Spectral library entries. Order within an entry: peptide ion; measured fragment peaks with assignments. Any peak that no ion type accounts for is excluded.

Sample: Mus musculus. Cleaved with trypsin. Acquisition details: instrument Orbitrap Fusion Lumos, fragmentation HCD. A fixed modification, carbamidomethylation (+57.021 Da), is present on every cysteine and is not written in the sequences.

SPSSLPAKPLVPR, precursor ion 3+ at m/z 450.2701
- 141.102 | 5 (int. PA-CO)
- 157.096 | 24 (a2)
- 169.096 | 12 (int. PA)
- 175.118 | 5 (y1)
- 183.148 | 7 (int. LP-CO)
- 185.091 | 15 (b2)
- 200.138 | 7 (int. AK)
- 211.143 | 7 (int. LP)
- 254.113 | 8 (b3-H2O)
- 255.144 | 8 (y2-NH3)
- 272.123 | 6 (b3)
- 272.171 | 10 (y2)
- 282.180 | 8 (int. LPA)
- 291.191 | 26 (y5(2+))
- 297.191 | 19 (int. PAK)
- 355.239 | 5 (y6(2+))
- 371.239 | 14 (y3)
- 439.284 | 29 (y8(2+))
- 484.324 | 17 (y4)
- 581.377 | 100 (y5)
- 582.859 | 15 (y11(2+))
- 709.473 | 7 (y6)
- 780.510 | 8 (y7)
- 877.563 | 33 (y8)
Posterior probability: 99%

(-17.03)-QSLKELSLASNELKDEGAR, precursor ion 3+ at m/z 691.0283
- 175.118 | 31 (y1)
- 303.177 | 32 (y3)
- 394.716 | 35 (y7(2+))
- 432.220 | 65 (y4)
- 547.248 | 94 (y5)
- 551.277 | 31 (b5-H2O)
- 559.775 | 31 (y10(2+))
- 569.292 | 53 (b5)
- 595.295 | 32 (y11(2+))
- 675.342 | 87 (y6)
- 682.374 | 39 (b6)
- 685.357 | 61 (precursor-NH3(3+))
- 695.351 | 70 (y13(2+))
- 751.394 | 33 (b7-H2O)
- 751.893 | 87 (y14(2+))
- 788.426 | 54 (y7)
- 816.419 | 83 (y15(2+))
- 816.919 | 100 (y15(2+) 13C)
Posterior probability: 99%